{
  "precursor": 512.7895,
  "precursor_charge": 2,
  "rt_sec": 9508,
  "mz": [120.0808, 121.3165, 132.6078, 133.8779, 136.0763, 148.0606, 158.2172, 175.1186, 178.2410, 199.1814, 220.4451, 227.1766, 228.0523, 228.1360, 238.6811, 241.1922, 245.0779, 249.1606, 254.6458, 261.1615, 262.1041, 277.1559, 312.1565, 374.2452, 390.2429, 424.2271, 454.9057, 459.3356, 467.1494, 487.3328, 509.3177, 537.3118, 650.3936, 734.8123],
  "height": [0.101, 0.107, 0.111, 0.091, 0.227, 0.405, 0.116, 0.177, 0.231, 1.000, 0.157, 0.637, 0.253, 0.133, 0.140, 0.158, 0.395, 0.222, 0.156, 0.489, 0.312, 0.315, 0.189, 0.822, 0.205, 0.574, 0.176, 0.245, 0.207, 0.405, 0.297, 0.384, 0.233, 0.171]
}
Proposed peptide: LIFLYLNE
Conf.: very high, 99%
Molecular formula: C51H77N9O13
Calculated monoisotopic mass: 1023.5641 Da
Error: +0.4 ppm
Intensity explained: 72%
Neutral mass: 1023.564 Da
Residues whose order the peaks leave open: none
What each peak is: 120.0808 is immonium F | 136.0763 is immonium Y | 148.0606 is y1 | 199.1814 is a2 | 227.1766 is b2 | 228.1360 is int(LN) | 245.0779 is y2-NH3 | 249.1606 is int(LY-CO) | 261.1615 is int(IF) | 262.1041 is y2 | 277.1559 is int(LY) | 374.2452 is b3 | 390.2429 is int(LYL) | 424.2271 is int(FLY) | 459.3356 is a4 | 487.3328 is b4 | 537.3118 is int(IFLY) | 650.3936 is b5

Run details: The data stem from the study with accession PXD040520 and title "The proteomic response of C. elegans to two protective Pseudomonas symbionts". The sample was prepared from Caenorhabditis elegans. Sample conditions: material: whole body; genotype: wild type; treatment: Pseudomonas lurida MYb11; time: 12 h post L4 (young adult); medium: peptone-free medium plates. For digestion, trypsin was used. Spectra were acquired by HCD fragmentation; the instrument was Orbitrap Fusion Lumos.